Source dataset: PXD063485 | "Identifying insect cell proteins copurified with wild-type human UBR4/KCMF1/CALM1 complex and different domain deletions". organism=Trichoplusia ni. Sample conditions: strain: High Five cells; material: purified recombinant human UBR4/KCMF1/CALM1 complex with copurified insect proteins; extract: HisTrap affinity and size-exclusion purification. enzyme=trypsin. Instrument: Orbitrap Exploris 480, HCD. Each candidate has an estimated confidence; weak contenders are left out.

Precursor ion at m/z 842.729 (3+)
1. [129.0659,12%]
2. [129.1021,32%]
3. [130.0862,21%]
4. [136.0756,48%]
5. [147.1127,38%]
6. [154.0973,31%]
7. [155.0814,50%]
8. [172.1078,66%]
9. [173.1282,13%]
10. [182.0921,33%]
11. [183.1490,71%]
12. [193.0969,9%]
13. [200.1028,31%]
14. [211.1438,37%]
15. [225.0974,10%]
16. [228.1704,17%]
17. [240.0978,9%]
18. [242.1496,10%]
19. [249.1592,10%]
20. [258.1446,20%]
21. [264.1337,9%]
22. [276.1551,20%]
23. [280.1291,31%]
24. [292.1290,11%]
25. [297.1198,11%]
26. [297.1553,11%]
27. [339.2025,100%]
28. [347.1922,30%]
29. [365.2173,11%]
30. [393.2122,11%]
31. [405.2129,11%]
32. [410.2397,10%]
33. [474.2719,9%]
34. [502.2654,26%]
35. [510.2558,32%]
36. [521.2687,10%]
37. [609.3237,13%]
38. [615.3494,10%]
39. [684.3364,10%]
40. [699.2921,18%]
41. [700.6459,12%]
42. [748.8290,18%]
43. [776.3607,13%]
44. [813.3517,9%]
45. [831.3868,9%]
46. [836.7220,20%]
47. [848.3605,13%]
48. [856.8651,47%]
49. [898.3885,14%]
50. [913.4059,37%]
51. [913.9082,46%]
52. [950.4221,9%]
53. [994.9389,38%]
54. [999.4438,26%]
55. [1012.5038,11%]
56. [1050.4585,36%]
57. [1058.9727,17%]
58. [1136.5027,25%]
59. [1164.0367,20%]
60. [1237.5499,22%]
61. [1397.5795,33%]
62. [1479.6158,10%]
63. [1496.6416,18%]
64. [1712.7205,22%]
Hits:
1. QAPLQYLSEVC[Carbamidomethyl]THTC[Carbamidomethyl]EVYAEK, probability 99%
Elemental formula: C109H168N28O37S2 | Intensity explained: 85% | Cleavages seen: 18 of 20 | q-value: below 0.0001 | Source protein: Conserved oligomeric Golgi complex subunit 7 (LOC113492313, A0A7E5VBA7) | Protein's organism: Trichoplusia ni
Peak annotations: y1-H2O = 129.1021, y1-NH3 = 130.0862, immonium Y = 136.0756, y1 = 147.1127, a2 = 172.1078, b2-H2O = 182.0921, internal PL-CO = 183.1490, b2 = 200.1028, internal PL = 211.1438, internal LQ = 242.1496, y2-H2O = 258.1446, internal QY-CO = 264.1337, y2 = 276.1551, b3-NH3 = 280.1291, internal QY = 292.1290, b3 = 297.1553, internal PLQ = 339.2025, y3 = 347.1922, b4-NH3 = 393.2122, internal LQY = 405.2129, b4 = 410.2397, internal PLQY = 502.2654, y4 = 510.2558, b5-NH3 = 521.2687, y5 = 609.3237, internal PLQYL = 615.3494, b6-NH3 = 684.3364, y11 2+ = 699.2921, y12 2+ = 748.8290, y19 3+ = 776.3607, y13 2+ = 813.3517, prec-H2O 3+ = 836.7220, y14 2+ = 856.8651, y7 = 898.3885, y15 2+ = 913.4059, y15 2+ iso1 = 913.9082, b16-H2O 2+ = 950.4221, y16 2+ = 994.9389, y8 = 999.4438, b9-H2O = 1012.5038, y17-NH3 2+ = 1050.4585, y17 2+ = 1058.9727, y9 = 1136.5027, y19 2+ = 1164.0367, y10 = 1237.5499, y11 = 1397.5795, y12-NH3 = 1479.6158, y12 = 1496.6416, y14 = 1712.7205